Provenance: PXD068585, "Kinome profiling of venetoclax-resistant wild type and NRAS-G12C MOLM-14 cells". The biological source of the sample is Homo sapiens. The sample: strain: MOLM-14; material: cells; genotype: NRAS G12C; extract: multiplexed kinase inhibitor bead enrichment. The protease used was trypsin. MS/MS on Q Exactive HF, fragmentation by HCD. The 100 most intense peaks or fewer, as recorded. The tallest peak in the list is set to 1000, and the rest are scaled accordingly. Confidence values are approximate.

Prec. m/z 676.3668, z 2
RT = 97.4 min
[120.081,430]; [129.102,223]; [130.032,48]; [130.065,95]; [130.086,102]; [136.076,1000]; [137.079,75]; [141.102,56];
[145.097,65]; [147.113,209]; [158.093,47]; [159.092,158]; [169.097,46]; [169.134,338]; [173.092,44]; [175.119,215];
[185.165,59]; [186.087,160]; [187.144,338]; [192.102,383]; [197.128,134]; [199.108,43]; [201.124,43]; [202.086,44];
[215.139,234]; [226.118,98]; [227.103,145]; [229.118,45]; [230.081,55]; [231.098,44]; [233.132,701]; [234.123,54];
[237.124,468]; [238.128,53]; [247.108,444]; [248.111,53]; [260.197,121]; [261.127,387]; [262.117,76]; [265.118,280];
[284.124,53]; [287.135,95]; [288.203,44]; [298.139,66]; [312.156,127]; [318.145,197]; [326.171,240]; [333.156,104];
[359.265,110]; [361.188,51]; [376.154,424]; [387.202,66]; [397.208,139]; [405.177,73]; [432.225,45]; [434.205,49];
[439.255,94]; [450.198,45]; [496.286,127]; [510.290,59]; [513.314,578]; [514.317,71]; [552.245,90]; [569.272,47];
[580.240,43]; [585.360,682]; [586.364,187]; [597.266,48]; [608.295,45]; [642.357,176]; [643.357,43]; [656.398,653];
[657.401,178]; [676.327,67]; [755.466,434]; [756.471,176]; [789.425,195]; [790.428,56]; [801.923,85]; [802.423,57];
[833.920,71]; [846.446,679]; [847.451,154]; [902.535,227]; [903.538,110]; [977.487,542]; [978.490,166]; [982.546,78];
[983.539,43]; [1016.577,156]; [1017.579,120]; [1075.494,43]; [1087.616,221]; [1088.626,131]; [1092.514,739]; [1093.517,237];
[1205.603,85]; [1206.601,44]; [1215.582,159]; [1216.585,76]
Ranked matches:
1. YTANFVAPEVLK, probability 99%
Modifications: none | Chemical formula: C64H98N14O18 | Monoisotopic mass: 1350.7184 Da | Precursor mass error: +0.5 ppm | Share of listed intensity explained: 50% | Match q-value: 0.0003 | Precursor neutral mass: 1350.719 Da | Peptide ends: one end was not made by the enzyme | Residues the ladder does not order: Y1-T2, P8-E9
Interpreted peaks: 120.081 = imm F, 129.102 = y1-18, 130.086 = y1-17, 136.076 = imm Y, 137.079 = imm Y isotope, 141.102 = int(AP-28), 145.097 = int(TA-28), 147.113 = y1, 158.093 = int(AN-28), 169.097 = int(AP), 173.092 = int(TA), 186.087 = int(AN), 199.108 = int(PE-28), 201.124 = int(EV-28), 227.103 = int(PE), 229.118 = int(EV), 234.123 = int(NF-28), 237.124 = a2, 238.128 = a2 isotope, 247.108 = b2-18, 248.111 = b2-18 isotope, 260.197 = y2, 262.117 = int(NF), 265.118 = b2, 287.135 = int(TAN), 298.139 = int(APE), 318.145 = b3-18, 326.171 = int(PEV), 333.156 = int(ANF), 359.265 = y3, 361.188 = int(NFV), 397.208 = int(VAPE), 432.225 = int(ANFV), 434.205 = int(TANF), 439.255 = int(PEVL), 450.198 = b4, 569.272 = a5, 580.240 = b5-17, 585.360 = y5, 586.364 = y5 isotope, 597.266 = b5, 656.398 = y6, 657.401 = y6 isotope, 755.466 = y7, 756.471 = y7 isotope, 902.535 = y8, 903.538 = y8 isotope, 1016.577 = y9, 1017.579 = y9 isotope, 1087.616 = y10, 1088.626 = y10 isotope